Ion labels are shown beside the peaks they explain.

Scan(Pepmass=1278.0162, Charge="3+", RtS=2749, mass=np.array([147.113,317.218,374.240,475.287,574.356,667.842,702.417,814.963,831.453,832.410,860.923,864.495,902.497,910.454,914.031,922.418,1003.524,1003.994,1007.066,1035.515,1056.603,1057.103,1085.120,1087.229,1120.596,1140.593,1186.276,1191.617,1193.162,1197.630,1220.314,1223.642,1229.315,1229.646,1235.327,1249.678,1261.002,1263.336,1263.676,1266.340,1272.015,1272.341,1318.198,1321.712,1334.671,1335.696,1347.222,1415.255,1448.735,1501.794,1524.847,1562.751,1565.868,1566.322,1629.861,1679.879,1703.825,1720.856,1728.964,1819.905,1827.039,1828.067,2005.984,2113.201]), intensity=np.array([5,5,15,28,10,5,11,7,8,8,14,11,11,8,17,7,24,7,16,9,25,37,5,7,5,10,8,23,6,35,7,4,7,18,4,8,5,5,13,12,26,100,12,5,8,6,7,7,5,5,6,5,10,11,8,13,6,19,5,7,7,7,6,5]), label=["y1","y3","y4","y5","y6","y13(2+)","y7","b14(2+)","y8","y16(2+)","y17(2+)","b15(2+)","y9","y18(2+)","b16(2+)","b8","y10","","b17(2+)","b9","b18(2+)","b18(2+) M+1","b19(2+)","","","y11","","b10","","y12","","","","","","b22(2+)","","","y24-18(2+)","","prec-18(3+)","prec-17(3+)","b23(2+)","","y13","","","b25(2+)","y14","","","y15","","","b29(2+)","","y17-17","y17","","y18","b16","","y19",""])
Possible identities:
1. LENGELEHIRPKIVVVWVGTNNHGHTAEQVTGGIK 0.99
PTMs: none
Chemical formula: C169H271N51O51
Theoretical neutral mass: 3831.0180 Da
Error: +2.3 ppm
Bonds covered: 23 of 34
Order taken from the database: L1-H8, P11-V14, G33-I34

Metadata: Species sampled: Homo sapiens. Protease used: trypsin. Method used for fragmentation: HCD.